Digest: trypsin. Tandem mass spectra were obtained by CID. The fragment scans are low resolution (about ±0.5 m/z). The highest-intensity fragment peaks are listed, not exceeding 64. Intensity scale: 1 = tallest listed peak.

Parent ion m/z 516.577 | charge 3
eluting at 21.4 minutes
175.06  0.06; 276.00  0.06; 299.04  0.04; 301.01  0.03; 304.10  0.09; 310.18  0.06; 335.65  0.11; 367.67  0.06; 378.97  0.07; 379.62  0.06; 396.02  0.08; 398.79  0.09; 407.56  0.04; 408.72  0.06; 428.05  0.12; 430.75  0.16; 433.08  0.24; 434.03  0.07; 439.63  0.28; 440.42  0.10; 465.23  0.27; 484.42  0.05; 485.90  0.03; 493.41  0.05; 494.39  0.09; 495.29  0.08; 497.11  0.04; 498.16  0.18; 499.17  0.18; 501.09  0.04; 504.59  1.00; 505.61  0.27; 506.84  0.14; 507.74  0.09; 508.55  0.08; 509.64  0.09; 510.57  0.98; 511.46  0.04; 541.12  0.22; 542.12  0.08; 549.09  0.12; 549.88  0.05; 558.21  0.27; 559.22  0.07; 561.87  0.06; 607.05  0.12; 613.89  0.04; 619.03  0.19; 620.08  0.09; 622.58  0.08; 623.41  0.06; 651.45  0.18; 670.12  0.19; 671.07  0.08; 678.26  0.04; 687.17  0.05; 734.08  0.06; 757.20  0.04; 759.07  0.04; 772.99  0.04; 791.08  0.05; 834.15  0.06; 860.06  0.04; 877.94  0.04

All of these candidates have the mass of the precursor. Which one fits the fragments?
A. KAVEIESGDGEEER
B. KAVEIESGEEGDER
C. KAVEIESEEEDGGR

Option A. Per candidate, the matched b and y ions number 26 for A, 19 for B and 15 for C.

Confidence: very high
Peak labels: y1 = 175.06 | b3 = 299.04 | y2 = 304.10 | b6^2 = 335.65 | y7^2 = 396.02 | b8^2 = 407.56 | b4 = 428.05 | y3 = 433.08 | y3+i = 434.03 | y8^2 = 439.63 | b9^2 = 465.23 | y9^2 = 504.59 | precursor-H2O^3 = 510.57 | b5 = 541.12 | b5+i = 542.12 | b11-H2O^2 = 549.09 | b11^2 = 558.21 | y5 = 619.03 | y5+i = 620.08 | b12^2 = 622.58 | b6 = 670.12 | b6+i = 671.07 | b13^2 = 687.17 | y6 = 734.08 | b7 = 757.20 | y7 = 791.08